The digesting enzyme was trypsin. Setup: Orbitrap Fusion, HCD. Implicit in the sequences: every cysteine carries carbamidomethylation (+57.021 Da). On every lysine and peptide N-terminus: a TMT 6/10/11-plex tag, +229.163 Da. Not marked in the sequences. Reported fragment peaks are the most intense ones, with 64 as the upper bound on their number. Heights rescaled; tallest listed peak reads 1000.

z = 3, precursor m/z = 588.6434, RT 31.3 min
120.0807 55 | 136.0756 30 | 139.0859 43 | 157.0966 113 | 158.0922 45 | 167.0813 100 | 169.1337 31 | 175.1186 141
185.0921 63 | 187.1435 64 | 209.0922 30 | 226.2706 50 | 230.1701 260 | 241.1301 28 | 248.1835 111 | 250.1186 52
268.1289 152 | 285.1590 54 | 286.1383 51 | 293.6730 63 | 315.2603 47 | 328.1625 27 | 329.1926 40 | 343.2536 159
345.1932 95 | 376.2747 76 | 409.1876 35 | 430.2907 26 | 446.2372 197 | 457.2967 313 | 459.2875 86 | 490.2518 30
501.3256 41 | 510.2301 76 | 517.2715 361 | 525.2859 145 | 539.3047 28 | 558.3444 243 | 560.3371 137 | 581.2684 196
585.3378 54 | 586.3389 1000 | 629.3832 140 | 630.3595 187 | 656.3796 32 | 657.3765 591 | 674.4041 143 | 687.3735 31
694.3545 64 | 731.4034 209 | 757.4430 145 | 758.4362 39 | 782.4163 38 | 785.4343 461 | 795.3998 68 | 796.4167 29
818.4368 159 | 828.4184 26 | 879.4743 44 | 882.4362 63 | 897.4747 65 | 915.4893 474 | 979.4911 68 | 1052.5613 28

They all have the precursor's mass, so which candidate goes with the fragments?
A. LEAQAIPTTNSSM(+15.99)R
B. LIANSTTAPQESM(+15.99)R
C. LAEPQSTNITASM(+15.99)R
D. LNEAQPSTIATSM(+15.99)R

Answer D: LNEAQPSTIATSM(+15.99)R.

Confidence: firm
Matched peaks: y1 (175.1186) | y3 (409.1876) | y4 (510.2301) | y5 (581.2684) | y6 (694.3545) | y7 (795.3998) | y8 (882.4362) | y9 (979.4911) | y9²⁺ (490.2518) | b1 (343.2536) | b2 (457.2967) | b3 (586.3389) | b4 (657.3765) | b5 (785.4343) | y1-NH3 (158.0922) | y4-CH4SO (446.2372) | y5-CH4SO (517.2715) | y6-CH4SO (630.3595) | y7-CH4SO (731.4034) | y8-CH4SO (818.4368) | y9-CH4SO (915.4893) | b8-H2O (1052.5613) | a1 (315.2603) | a3 (558.3444) | a4 (629.3832) | a5 (757.4430) | internal PS-CO (157.0966) | internal PS-H2O (167.0813) | internal PS (185.0921) | internal PST-H2O (268.1289) | internal PST (286.1383) | cleaved tag (230.1701)